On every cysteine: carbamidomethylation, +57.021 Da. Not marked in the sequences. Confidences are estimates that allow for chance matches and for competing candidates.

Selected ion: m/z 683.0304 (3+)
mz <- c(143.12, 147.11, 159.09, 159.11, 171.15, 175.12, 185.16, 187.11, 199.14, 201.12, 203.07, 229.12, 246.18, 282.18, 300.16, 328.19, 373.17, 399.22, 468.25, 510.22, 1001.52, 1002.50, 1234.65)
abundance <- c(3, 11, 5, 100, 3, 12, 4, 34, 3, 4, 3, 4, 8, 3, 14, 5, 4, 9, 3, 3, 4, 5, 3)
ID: SVADLVVEAGLM[+15.9949]SREEVVK - good, 90%
Molecular formula: C87H151N23O31S
Precursor mass error: +1.3 ppm
Bond coverage: 5 of 18
Precursor neutral mass: 2046.069 Da
Stretches of unproven order: S1-V2, A3-D4, L5-E8, A9-V17
Identified fragments: 147.11 = y(1) | 246.18 = y(2) | 1234.65 = y(11) | 187.11 = b(2) | 373.17 = b(4) | 468.25 = b(5)-H2O | 159.11 = a(2) | 171.15 = VV-CO internal | 199.14 = VV internal | 201.12 = DL-CO internal | 229.12 = DL internal | 300.16 = ADL internal | 328.19 = DLV internal | 399.22 = VADL internal

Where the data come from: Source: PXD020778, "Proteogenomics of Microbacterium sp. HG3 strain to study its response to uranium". Material from Microbacterium sp. was analysed. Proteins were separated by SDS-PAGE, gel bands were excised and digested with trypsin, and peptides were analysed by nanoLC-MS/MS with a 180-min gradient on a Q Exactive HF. Sample details: strain: HG3. Proteins were digested with trypsin. MS instrument: Q Exactive HF.